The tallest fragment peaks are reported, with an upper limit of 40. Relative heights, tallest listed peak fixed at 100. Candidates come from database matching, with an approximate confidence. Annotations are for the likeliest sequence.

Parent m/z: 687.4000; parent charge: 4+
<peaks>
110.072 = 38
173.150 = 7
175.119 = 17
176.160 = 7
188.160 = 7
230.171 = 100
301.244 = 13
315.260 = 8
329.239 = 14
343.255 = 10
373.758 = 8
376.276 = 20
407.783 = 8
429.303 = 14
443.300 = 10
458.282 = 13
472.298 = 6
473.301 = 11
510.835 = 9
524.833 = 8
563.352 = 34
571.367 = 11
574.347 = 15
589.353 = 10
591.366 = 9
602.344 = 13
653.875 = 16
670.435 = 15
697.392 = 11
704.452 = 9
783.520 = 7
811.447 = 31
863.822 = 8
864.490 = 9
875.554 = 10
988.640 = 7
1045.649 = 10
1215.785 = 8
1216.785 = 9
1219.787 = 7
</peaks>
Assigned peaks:
175.119  y_1+ +R
373.758  y_4++ +TLK(tmt)
875.554  y_5+ +E
988.640  y_6+ +L
563.352  y_7++ +H
343.255  b_1+ +(tmt)-I
407.783  b_3++ +K(tmt)N
443.300  b_4++ +A
524.833  b_5++ +Y
589.353  b_6++ +E
653.875  b_7++ +E
697.392  b_8++ +S
811.447  b_10++ +LD
315.260  a_1+
110.072  immonium H
230.171  tag ion
Peptide matches:
#1 (tmt)-IK(tmt)NAYEESLDHLETLK(tmt)R, probability 99%
Modifications: a TMT 6/10/11-plex tag on the N-terminus, a TMT 6/10/11-plex tag on K2 and a TMT 6/10/11-plex tag on K16
Monoisotopic mass: 2745.5634 Da
Mass error: +2.7 ppm
Explained intensity: 57%
Backbone bonds with an ion: 12 of 16
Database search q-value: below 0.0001
Species: Mus musculus

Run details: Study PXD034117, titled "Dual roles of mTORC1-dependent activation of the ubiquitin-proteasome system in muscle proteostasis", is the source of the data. Sample: Mus musculus. Sample conditions: material: skeletal muscle. The protease here was trypsin. Instrument for these spectra: Q Exactive HF.